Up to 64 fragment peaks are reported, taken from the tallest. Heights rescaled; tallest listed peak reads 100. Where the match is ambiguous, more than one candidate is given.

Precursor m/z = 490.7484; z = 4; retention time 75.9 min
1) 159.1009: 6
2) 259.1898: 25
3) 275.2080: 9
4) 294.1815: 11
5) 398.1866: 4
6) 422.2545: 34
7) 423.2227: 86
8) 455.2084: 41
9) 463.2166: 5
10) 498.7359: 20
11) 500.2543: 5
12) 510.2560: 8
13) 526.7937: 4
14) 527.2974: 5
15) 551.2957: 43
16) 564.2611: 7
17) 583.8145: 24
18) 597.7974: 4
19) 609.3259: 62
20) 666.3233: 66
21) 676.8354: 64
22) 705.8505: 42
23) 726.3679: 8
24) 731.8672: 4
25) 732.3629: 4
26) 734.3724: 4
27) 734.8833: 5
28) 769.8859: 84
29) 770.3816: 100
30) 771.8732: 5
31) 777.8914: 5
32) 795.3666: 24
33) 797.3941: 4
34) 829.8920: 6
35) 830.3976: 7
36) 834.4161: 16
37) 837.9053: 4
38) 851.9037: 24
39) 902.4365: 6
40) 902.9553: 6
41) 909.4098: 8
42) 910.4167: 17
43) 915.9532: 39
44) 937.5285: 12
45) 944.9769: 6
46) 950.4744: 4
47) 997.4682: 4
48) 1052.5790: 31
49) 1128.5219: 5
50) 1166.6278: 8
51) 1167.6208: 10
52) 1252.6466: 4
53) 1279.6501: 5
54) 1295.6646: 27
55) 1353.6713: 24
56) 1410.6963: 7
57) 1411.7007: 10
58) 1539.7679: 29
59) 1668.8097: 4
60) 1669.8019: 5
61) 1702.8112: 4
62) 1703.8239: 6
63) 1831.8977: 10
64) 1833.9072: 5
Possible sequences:
1) YLESVKPFANEDEYKK, confident
Chemical formula: C90H134N20O29; Intensity explained: 86%; Cleavages seen: 12 of 15; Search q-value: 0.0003; Protein match: Peroxisomal carnitine O-octanoyltransferase (Crot, Q9DC50); Residues: 35-50; Organism: Mus musculus; Observed mass: 1958.964 Da; Order not shown by the fragments: Y1-L2, K6-P7, F8-A9
Marked peaks:
259.1898	z2
275.2080	y2
294.1815	c2
398.1866	z6++
422.2545	z3
423.2227	c3
455.2084	z7++
510.2560	c4
526.7937	c9++
527.2974	c9++ isotope
551.2957	z4
564.2611	z9++
583.8145	c10++
609.3259	c5
666.3233	z5
676.8354	z11++
705.8505	c12++
726.3679	z12++
769.8859	z13++
770.3816	z13++ isotope
795.3666	z6
851.9037	c14++
909.4098	z7
910.4167	z7+H
915.9532	c15++
1052.5790	c9
1128.5219	z9+H
1166.6278	c10
1167.6208	c10 isotope
1295.6646	c11
1353.6713	z11+H
1410.6963	c12
1411.7007	c12 isotope
1539.7679	z13+H
1668.8097	z14+H
1669.8019	z14+H isotope
1702.8112	c14
1703.8239	c14 isotope

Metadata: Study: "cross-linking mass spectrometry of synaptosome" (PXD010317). Organism of origin: Mus musculus. Cleavage enzyme: trypsin. Mass spectrometer LTQ Orbitrap Elite, fragmentation ETD.